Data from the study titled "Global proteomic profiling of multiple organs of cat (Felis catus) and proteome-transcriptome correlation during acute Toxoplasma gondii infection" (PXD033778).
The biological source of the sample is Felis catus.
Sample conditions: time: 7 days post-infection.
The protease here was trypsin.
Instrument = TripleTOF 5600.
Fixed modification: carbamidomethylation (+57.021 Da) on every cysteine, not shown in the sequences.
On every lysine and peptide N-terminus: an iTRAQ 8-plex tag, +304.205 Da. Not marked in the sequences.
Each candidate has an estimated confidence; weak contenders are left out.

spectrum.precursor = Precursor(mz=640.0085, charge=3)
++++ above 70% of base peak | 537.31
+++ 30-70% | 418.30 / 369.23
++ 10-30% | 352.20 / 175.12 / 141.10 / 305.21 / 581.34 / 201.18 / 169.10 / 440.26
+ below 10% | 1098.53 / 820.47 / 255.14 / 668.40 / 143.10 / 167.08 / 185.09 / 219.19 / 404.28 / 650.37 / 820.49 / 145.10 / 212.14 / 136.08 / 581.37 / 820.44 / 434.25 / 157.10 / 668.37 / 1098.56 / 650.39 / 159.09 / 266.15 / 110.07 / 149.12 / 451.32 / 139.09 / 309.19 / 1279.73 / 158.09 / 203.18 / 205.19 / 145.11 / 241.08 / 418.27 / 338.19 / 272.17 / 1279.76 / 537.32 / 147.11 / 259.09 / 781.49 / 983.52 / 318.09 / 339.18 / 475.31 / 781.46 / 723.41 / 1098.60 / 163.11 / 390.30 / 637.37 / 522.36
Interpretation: IYSLSDDPSVPAPPR 0.99
Chemical formula: C79[13C]7H136N21[15N]O27; Precursor mass error: -5.9 ppm; Explained intensity: 64%; From protein: C2 domain-containing protein (MYOF, A0ABI7XJ63); Order not shown by the fragments: S5-D6, S9-V10
Labelled peaks: y(1) = 175.12, y(2) = 272.17, y(3) = 369.23, y(4) = 440.26, y(5) = 537.31, y(7) = 723.41, y(8) = 820.47, b(1) = 418.30, b(2) = 581.37, b(3) = 668.40, b(4) = 781.49, b(6) = 983.52, b(7) = 1098.56, y(1)-NH3 = 158.09, y(2)-NH3 = 255.14, y(3)-NH3 = 352.20, b(3)-H2O = 650.39, a(1) = 390.30, internal PA-CO = 141.10, internal PS-CO = 157.10, internal PS-H2O = 167.08, internal PA = 169.10, internal PS = 185.09, internal PAP = 266.15, internal SDD = 318.09, immonium Y = 136.08, intact tag = 305.21